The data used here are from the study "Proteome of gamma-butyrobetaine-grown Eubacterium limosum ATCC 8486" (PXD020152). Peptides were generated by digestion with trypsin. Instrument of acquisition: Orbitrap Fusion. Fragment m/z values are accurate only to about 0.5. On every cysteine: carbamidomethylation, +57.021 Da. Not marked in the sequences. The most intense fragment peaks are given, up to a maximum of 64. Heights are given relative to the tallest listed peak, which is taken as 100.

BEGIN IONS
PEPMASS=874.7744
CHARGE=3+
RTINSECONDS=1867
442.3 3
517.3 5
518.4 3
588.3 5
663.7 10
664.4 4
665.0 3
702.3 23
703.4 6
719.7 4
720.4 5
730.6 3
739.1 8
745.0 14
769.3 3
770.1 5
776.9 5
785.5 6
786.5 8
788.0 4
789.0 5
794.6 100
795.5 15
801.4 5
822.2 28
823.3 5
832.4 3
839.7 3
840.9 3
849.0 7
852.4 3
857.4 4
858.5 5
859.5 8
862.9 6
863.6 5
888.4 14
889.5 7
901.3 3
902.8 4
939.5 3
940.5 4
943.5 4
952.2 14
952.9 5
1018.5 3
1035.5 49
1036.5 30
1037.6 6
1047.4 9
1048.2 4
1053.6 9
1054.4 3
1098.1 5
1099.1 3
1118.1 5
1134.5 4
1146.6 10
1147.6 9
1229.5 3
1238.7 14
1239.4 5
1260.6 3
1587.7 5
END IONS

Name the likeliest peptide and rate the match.
ASGIVTSESSQVNNNVFSVNAEQLK - 99%

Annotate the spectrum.
mz,ion
517.3,y4
588.3,y5
702.3,y6
703.4,y6+i
739.1,y13(2+)
745.0,b15(2+)
794.6,b16(2+)
801.4,y7
832.4,b9
852.4,y15(2+)
888.4,y8
889.5,y8+i
939.5,y17(2+)
952.2,b19-H2O(2+)
1035.5,y9
1036.5,y9+i
1047.4,b11 or y19(2+)
1053.6,b21(2+)
1098.1,y20(2+)
1118.1,b22(2+)
1134.5,y10
1146.6,b12
1229.5,b24-H2O(2+)
1238.7,b24(2+)
1260.6,b13
1587.7,b16

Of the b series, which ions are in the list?
b9, b12, b13, b15, b16, b21, b22 and b24.